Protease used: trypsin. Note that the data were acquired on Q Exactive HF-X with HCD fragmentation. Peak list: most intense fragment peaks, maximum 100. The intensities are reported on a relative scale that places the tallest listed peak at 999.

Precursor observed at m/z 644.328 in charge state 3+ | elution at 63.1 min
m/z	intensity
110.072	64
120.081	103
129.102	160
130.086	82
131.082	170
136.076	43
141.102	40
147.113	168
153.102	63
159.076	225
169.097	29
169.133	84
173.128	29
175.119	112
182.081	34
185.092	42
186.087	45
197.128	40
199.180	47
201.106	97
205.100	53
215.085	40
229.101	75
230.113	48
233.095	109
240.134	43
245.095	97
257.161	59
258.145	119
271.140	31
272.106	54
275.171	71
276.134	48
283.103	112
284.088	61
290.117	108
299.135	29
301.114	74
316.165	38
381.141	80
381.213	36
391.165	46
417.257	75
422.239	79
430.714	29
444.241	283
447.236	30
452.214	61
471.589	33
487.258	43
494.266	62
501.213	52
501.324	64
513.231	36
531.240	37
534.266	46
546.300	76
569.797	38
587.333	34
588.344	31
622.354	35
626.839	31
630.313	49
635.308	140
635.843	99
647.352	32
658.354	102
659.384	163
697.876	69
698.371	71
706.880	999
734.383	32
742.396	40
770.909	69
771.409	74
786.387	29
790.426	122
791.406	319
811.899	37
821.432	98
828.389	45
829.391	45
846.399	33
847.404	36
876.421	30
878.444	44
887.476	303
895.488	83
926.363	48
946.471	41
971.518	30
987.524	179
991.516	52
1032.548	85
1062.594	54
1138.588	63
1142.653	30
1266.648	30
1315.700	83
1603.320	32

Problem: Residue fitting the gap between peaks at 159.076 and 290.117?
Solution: The distance between the peaks is 131.041, which fits the residue mass of methionine (M), 131.040.

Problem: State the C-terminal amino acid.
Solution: Lysine, i.e. K.

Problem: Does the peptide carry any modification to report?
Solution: None.

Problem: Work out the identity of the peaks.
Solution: 110.072 [immonium H], 120.081 [immonium F], 129.102 [y1-H2O], 130.086 [y1-NH3], 131.082 [a2], 147.113 [y1], 159.076 [b2], 230.113 [internal TGA], 257.161 [y2-H2O], 258.145 [y2-NH3], 272.106 [b3-H2O], 275.171 [y2], 290.117 [b3], 381.213 [internal PPSV], 391.165 [b4], 422.239 [y3], 501.213 [b6-H2O], 622.354 [y5], 658.354 [y12^2+], 697.876 [y13-H2O^2+], 698.371 [y13-NH3^2+], 706.880 [y13^2+], 742.396 [y14^2+], 770.909 [y15^2+], 771.409 [y15^2+ isotope], 821.432 [y16^2+], 895.488 [y8], 1032.548 [y9], 1315.700 [y12]

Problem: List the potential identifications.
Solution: SAMTGAPPSVHTTASIFQK, 99%

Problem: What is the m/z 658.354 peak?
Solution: The signal at m/z 658.354 is annotated y12^2+: the last 12 residues (PSVHTTASIFQK), charge 2+.